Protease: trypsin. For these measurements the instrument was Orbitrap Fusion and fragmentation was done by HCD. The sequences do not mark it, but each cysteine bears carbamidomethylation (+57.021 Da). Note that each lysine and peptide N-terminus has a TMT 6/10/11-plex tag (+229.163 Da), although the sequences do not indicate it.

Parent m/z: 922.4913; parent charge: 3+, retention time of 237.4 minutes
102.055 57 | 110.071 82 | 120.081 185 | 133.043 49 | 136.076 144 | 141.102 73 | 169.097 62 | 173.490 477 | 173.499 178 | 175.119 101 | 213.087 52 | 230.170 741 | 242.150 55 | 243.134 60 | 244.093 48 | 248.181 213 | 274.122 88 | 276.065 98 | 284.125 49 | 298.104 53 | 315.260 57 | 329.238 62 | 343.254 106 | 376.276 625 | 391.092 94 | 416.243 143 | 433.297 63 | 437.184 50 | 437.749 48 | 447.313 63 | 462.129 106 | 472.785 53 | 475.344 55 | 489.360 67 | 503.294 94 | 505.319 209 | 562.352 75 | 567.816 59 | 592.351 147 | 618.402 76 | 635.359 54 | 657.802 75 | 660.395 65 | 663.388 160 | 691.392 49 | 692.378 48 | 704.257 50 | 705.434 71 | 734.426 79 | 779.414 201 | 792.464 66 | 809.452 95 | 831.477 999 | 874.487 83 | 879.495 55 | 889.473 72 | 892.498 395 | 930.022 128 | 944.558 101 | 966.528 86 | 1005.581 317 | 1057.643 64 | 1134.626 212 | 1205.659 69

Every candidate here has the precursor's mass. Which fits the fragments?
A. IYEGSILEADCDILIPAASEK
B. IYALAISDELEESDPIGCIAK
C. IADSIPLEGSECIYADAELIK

It is A, IYEGSILEADCDILIPAASEK. How many b and y ions match? 18 for A, 4 for B and 3 for C.

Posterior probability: 99%
Peak assignments: 376.276 y1 | 505.319 y2 | 592.351 y3 | 663.388 y4 | 734.426 y5 | 831.477 y6 | 416.243 y6++ | 944.558 y7 | 472.785 y7++ | 1057.643 y8 | 343.254 b1 | 635.359 b3 | 692.378 b4 | 779.414 b5 | 892.498 b6 | 1005.581 b7 | 1134.626 b8 | 1205.659 b9 | 874.487 b6-H2O | 315.260 a1 | 141.102 internal-PA-CO | 169.097 internal-PA | 243.134 internal-LE | 276.065 internal-DC | 391.092 internal-DCD | 462.129 internal-ADCD | 102.055 immonium E | 133.043 immonium C(cam) | 136.076 immonium Y | 230.170 intact tag